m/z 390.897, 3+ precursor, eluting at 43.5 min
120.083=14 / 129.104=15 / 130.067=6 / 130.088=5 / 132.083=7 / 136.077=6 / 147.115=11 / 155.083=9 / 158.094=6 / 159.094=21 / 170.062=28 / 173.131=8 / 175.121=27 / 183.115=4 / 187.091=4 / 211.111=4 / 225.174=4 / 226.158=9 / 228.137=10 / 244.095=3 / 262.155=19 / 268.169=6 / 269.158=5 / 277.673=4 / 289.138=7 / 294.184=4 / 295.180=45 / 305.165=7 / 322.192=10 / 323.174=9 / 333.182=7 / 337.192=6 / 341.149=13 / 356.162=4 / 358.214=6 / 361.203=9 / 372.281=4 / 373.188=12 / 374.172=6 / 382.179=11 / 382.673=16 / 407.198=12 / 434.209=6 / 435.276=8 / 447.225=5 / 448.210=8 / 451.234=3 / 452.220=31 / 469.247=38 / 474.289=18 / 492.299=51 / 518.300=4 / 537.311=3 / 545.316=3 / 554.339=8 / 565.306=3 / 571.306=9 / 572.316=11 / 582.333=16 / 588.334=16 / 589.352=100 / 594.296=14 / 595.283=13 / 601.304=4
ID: KPDQIPGIFR
ID confidence: 0.99
Formula: C54H87N15O14 | Matched intensity: 55% | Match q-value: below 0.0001 | Precursor neutral mass: 1169.669 Da | Residues the ladder does not order: K1-P2, D3-Q4
Explained peaks:
120.083=14 (Imm-F) / 129.104=15 (none) / 130.067=6 (none) / 130.088=5 (none) / 132.083=7 (none) / 136.077=6 (none) / 147.115=11 (none) / 155.083=9 (internal-PG) / 158.094=6 (y1-NH3) / 159.094=21 (none) / 170.062=28 (none) / 173.131=8 (none) / 175.121=27 (y1) / 183.115=4 (none) / 187.091=4 (none) / 211.111=4 (none) / 225.174=4 (none) / 226.158=9 (b2) / 228.137=10 (none) / 244.095=3 (internal-DQ) / 262.155=19 (none) / 268.169=6 (internal-IPG) / 269.158=5 (none) / 277.673=4 (none) / 289.138=7 (none) / 294.184=4 (none) / 295.180=45 (y5²⁺) / 305.165=7 (y2-NH3) / 322.192=10 (y2) / 323.174=9 (b3-H2O) / 333.182=7 (none) / 337.192=6 (none) / 341.149=13 (internal-PDQ) / 356.162=4 (none) / 358.214=6 (none) / 361.203=9 (none) / 372.281=4 (none) / 373.188=12 (none) / 374.172=6 (none) / 382.179=11 (none) / 382.673=16 (none) / 407.198=12 (none) / 434.209=6 (none) / 435.276=8 (y3) / 447.225=5 (none) / 448.210=8 (none) / 451.234=3 (b4-H2O) / 452.220=31 (b4-NH3) / 469.247=38 (b4) / 474.289=18 (y4-H2O) / 492.299=51 (y4) / 518.300=4 (none) / 537.311=3 (none) / 545.316=3 (none) / 554.339=8 (a5) / 565.306=3 (b5-NH3) / 571.306=9 (none) / 572.316=11 (none) / 582.333=16 (b5) / 588.334=16 (none) / 589.352=100 (y5) / 594.296=14 (none) / 595.283=13 (none) / 601.304=4 (none)

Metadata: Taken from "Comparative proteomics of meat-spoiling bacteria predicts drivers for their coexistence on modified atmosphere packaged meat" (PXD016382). Sample details: material: bacterial cells; medium: meat simulation medium; time: exponential growth phase. Protein cleavage by trypsin. Spectra were recorded on Q Exactive HF-X using HCD fragmentation.